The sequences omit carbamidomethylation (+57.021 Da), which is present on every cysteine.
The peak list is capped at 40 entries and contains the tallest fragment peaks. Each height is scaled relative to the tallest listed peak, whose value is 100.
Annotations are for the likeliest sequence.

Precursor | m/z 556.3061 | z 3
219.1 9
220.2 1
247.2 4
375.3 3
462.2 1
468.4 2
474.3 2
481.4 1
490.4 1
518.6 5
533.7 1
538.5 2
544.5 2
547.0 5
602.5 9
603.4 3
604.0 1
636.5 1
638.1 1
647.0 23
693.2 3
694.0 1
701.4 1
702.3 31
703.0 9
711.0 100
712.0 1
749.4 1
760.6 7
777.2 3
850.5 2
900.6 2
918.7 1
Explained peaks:
y5: 602.5
y7 +TF: 850.5
y9²⁺ +LE: 547.0
y11²⁺ +SL: 647.0
y12²⁺ +Q: 711.0
y12³⁺: 474.3
y13²⁺ +V: 760.6
b2 +FV: 247.2
b3 +Q: 375.3
a2: 219.1
y12-H2O²⁺ or y12-NH3²⁺: 702.3
Peptide: FVQSLLETFPVHNK[Label:13C(6)15N(2)]
Probability: 0.99
Calculated mass: 1665.8970 Da
Precursor error: -0.3 ppm
Protein match: Haloacid dehalogenase-like hydrolase (NWMN_0517, A0A0H3K6G3)
Protein's organism: Staphylococcus aureus
Observed mass: 1665.896 Da

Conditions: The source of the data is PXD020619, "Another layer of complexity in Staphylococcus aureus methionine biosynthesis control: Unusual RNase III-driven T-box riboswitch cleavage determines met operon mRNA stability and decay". In terms of species, the sample is from Staphylococcus aureus subsp. aureus str. Newman. Sample details: strain: Newman; material: cells; medium: chemically defined medium without methionine; treatment: methionine addition after methionine deprivation; dose: 10 mM methionine. Protease used: trypsin. Low-resolution MS/MS; allow 0.5 m/z on fragment masses.